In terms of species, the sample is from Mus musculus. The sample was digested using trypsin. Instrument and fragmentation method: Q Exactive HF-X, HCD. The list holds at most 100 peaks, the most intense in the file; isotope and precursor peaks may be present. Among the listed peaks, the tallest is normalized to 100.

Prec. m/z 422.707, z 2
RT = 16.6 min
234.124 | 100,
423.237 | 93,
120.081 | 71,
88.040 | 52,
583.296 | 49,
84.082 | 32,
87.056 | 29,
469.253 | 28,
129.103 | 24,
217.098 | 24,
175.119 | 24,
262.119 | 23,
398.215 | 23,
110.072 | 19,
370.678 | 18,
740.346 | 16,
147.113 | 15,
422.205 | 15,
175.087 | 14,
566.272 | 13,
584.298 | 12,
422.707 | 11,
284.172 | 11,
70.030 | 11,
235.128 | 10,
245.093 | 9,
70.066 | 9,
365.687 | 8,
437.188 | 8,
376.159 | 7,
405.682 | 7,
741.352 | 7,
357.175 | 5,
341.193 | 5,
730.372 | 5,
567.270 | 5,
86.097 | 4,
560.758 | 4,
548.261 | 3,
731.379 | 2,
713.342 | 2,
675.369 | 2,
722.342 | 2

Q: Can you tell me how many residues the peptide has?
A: It contains 8 residues.

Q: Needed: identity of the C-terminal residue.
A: K (lysine).

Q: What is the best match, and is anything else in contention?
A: NFNAGGHK
Conf.: firm, 99%

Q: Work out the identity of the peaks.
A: immonium K-17 (84.082), a1 (87.056), immonium H (110.072), immonium F (120.081), y1-18 (129.103), y1 (147.113), a2 (234.124), a2 13C (235.128), b2-17 (245.093), b2 (262.119), y2 (284.172), y3 (341.193), y7-17^2+ (357.175), y7^2+ (365.687), b3 (376.159), y4 (398.215), precursor^2+ (422.707), y5 (469.253), y6-17 (566.272), y6-17 13C (567.270), y6 (583.296), y6 13C (584.298), y7-17 (713.342)

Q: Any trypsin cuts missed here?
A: None were missed.

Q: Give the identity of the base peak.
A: The ion at m/z 234.124 is a2, corresponding to the first 2 residues (NF), charge 1+, minus CO.